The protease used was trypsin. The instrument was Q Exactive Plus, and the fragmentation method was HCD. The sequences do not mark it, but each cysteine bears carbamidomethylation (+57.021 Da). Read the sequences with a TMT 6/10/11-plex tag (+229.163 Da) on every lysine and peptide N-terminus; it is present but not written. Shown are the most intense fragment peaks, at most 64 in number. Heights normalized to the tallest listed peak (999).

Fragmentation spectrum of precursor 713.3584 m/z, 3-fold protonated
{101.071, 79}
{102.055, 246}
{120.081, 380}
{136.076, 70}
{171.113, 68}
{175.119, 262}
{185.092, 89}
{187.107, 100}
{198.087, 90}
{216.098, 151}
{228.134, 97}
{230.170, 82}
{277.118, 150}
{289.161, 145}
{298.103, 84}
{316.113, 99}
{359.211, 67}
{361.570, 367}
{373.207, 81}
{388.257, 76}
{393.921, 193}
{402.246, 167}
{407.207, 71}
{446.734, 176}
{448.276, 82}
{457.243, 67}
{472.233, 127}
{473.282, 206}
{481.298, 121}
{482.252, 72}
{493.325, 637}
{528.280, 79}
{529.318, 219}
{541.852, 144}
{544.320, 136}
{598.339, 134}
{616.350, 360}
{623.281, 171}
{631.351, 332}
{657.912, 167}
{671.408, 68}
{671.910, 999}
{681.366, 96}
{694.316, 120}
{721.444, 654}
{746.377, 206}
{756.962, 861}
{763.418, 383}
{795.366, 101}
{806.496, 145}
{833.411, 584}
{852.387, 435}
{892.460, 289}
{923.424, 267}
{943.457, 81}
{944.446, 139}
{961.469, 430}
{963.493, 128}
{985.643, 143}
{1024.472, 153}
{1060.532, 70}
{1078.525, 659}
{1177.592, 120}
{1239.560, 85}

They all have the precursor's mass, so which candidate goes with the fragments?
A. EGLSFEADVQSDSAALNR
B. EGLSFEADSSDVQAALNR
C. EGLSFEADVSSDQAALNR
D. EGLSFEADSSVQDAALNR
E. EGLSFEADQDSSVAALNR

Option A. Matched b and y ions by option: 18 for A, 13 for B, 15 for C, 13 for D and 13 for E.

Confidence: 0.99
Annotation: 101.071 imm Q, 102.055 imm E, 120.081 imm F, 171.113 GL internal, 175.119 y1, 198.087 QS-H2O internal, 216.098 QS internal, 228.134 VQ internal, 230.170 intact tag, 277.118 FE internal, 289.161 y2, 298.103 EAD-H2O internal, 316.113 EAD internal, 359.211 b1, 402.246 y3, 472.233 y9-H2O++, 473.282 y4, 529.318 b3, 544.320 y5, 598.339 b4-H2O, 616.350 b4, 631.351 y6, 746.377 y7, 763.418 b5, 833.411 y8, 892.460 b6, 943.457 y9-H2O, 944.446 y9-NH3, 961.469 y9, 963.493 b7, 1060.532 y10, 1078.525 b8, 1177.592 b9
Probable co-eluting peptide: STKPLPPYVAVNTTAGTASEMTR/4 at m/z 713.39, with 407.207 y3, 623.281 y5, 694.316 y6, 795.366 y7, 852.387 y8, 923.424 y9, 985.643 b5, 1024.472 y10, 1239.560 y12